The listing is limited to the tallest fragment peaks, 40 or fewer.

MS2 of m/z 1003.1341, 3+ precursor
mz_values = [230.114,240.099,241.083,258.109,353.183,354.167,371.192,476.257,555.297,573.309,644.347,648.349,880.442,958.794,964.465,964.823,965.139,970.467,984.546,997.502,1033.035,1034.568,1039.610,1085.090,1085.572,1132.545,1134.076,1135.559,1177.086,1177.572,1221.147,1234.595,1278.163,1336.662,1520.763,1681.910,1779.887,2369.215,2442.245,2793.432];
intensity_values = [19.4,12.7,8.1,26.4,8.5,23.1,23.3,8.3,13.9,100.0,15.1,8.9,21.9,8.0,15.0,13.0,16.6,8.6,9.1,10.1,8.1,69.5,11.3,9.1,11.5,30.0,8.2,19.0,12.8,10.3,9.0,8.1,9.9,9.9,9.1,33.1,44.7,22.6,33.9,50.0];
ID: QELANSSDATLPDRPLS(ph)PPLT(ph)APPTMK (90%)
Mods: phosphorylation on S17 and phosphorylation on T21 | Monoisotopic mass: 3006.3811 Da | Share of listed intensity explained: 58% | From protein: Rap1 GTPase-activating protein 2 (RAP1GAP2, Q684P5) | Position in protein: 29-55 | Species: Homo sapiens | Residues whose order the peaks leave open: Q1-E2, A4-S17, P18-T21, P24-K27
Annotation:
mz,ion
476.257,y4
573.309,y5
644.347,y6
1132.545,y10
258.109,b2
371.192,b3
555.297,y5-H2O
1034.568,y10-H3PO4
1779.887,y16-H3PO4
997.502,y18-H3PO4^2
1033.035,y19-H3PO4^2
1134.076,y21-H3PO4^2
1177.572,y22-H3PO4^2
1234.595,y23-H3PO4^2
240.099,b2-H2O
241.083,b2-NH3
353.183,b3-H2O
354.167,b3-NH3
230.114,a2
970.467,parent-H3PO4^3

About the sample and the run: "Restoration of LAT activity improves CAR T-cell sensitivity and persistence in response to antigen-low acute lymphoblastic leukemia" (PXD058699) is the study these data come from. The sample analysed here came from Homo sapiens. Proteolytic enzyme: trypsin. MS used: Q Exactive HF-X. These are deconvoluted peaks, so an ion of higher charge, the precursor included, can appear at its 1+ m/z.